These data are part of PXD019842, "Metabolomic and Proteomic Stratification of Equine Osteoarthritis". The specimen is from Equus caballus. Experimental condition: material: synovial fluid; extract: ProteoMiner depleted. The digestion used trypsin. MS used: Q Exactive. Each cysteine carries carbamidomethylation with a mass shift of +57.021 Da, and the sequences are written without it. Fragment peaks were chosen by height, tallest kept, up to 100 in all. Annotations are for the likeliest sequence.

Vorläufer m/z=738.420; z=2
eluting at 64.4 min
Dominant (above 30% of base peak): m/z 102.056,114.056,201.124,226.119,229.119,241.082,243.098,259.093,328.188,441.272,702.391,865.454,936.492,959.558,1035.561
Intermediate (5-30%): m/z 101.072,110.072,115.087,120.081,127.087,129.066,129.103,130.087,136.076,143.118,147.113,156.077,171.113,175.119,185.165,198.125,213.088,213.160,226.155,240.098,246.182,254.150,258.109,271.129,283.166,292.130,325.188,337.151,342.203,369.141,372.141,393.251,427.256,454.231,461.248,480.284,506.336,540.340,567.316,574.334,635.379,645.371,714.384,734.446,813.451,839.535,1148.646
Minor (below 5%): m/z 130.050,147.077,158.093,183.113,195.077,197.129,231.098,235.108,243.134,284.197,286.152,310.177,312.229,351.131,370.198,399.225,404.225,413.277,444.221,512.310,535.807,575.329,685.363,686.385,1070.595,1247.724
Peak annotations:
- y1 +R, 175.119
- y3 +TQ, 404.225
- y4 +G, 461.248
- y5 +L, 574.334
- y6 +A, 645.371
- y7 +G, 702.391
- y8 +Y, 865.454
- y9 +A, 936.492
- y10 +V, 1035.561
- y11 +L, 1148.646
- y12 +V, 1247.724
- b2 +DI, 229.119
- b3 +V, 328.188
- b4 +L, 441.272
- b5 +V, 540.340
- y1-NH3, 158.093
- y2-NH3, 286.152
- y4-NH3, 444.221
- y7-NH3, 685.363
- b3-H2O, 310.177
- b8-H2O, 813.451
- a2, 201.124
- a4, 413.277
- int GA, 129.066
- int VA-CO, 143.118
- int VA, 171.113
- int IV-CO, 185.165
- int IV, 213.160
- int AY, 235.108
- int LVA, 284.197
- int AYG, 292.130
- int VLV, 312.229
- imm(Q), 101.072
- imm(Y), 136.076
Top hit: DIVLVAYGALGTQR
Confidence: 99%
Calculated mass: 1474.8144 Da; Matched intensity: 49%; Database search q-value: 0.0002; Observed mass: 1474.825 Da; Stretches of unproven order: D1-I2, T12-Q13